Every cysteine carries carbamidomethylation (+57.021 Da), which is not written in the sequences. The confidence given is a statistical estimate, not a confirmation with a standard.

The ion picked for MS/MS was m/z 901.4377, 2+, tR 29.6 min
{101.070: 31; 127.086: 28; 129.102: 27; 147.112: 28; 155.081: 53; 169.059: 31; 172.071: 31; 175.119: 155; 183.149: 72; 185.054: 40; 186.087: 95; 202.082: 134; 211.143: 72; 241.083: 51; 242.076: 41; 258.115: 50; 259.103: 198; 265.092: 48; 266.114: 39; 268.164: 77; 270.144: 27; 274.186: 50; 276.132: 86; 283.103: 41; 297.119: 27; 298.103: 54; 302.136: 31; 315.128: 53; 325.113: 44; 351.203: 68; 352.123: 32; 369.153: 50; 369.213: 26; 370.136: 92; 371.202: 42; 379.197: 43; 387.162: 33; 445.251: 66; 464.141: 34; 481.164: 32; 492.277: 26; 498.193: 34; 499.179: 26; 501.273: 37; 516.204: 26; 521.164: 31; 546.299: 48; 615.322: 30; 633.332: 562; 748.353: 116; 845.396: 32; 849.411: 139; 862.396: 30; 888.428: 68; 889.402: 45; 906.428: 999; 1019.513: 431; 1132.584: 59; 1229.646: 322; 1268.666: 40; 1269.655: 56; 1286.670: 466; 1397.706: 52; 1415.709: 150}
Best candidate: SNGQEGPLLGTDSTGNVR
Conf.: very high, 99%
Molecular formula: C72H120N24O30; Mass error: +0.3 ppm; Share of listed intensity explained: 83%; Residues whose order the peaks leave open: S1-N2, G15-N16
Interpreted peaks:
y1	175.119
y2	274.186
y4	445.251
y5	546.299
y6	633.332
y7	748.353
y8	849.411
y9	906.428
y10	1019.513
y11	1132.584
y12	1229.646
y12^2	615.322
y13	1286.670
y14	1415.709
b2	202.082
b3	259.103
b4	387.162
b5	516.204
y3-17	371.202
y9-17	889.402
y13-18	1268.666
y13-17	1269.655
y14-18	1397.706
b2-17	185.054
b3-17	242.076
b4-18	369.153
b4-17	370.136
b5-18	498.193
b5-17	499.179
internal GP-28	127.086
internal GP	155.081
internal NG	172.071
internal PL-28	183.149
internal GQ	186.087
internal PL	211.143
internal GPL	268.164
internal GQE-18	297.119
internal GQE	315.128
Imm-Q	101.070

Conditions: Experimental condition: run type: standard. The experiment used HCD for fragmentation. The sample consists of synthetic peptides.